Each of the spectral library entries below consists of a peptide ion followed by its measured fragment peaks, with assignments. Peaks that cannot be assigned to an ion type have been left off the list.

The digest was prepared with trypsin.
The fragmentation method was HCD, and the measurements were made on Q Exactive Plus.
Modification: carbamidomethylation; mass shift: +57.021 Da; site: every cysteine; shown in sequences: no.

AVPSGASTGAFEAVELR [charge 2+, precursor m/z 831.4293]
1394.678 [31] y14
1307.645 [35] y13
1250.635 [26] y12
1179.597 [80] y11
1092.555 [51] y10
991.516 [65] y9
934.499 [26] y8
863.466 [33] y7
746.372 [77] y15++
716.391 [19] y6
587.354 [19] y5
417.244 [19] y3
313.150 [56] int PSGA
300.155 [20] int EAV
288.201 [52] y2
268.164 [37] b3
242.112 [37] int PSG
230.113 [24] int TGA
224.103 [22] int PSG-H2O
216.097 [19] int SGA
175.118 [94] y1
171.112 [46] b2
143.117 [58] a2
120.080 [100] imm. F
Reliability: very strong, 99%